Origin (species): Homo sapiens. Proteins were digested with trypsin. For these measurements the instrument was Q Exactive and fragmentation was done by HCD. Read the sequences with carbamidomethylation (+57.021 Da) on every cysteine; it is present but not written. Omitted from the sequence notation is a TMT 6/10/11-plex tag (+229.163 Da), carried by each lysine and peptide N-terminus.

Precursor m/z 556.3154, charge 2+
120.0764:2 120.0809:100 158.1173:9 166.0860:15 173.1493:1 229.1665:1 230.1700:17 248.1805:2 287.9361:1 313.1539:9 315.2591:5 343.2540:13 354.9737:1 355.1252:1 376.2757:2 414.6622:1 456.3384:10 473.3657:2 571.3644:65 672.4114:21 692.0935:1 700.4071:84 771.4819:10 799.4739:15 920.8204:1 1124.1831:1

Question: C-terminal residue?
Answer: F = phenylalanine.

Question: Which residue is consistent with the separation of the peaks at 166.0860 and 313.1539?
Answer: The peaks are 147.0679 apart, matching phenylalanine (F) with residue mass 147.0684.

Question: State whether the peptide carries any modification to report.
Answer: No.

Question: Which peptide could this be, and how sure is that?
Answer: LLDEVFF
Estimated confidence: very high

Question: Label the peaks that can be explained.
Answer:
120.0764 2 unknown
120.0809 100 immonium F
158.1173 9 unknown
166.0860 15 y1
173.1493 1 unknown
229.1665 1 unknown
230.1700 17 whole tag
248.1805 2 unknown
287.9361 1 unknown
313.1539 9 y2
315.2591 5 a1
343.2540 13 b1
354.9737 1 unknown
355.1252 1 unknown
376.2757 2 unknown
414.6622 1 unknown
456.3384 10 b2
473.3657 2 unknown
571.3644 65 b3
672.4114 21 a4
692.0935 1 unknown
700.4071 84 b4
771.4819 10 a5
799.4739 15 b5
920.8204 1 unknown
1124.1831 1 unknown

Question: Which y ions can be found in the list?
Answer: y1 and y2.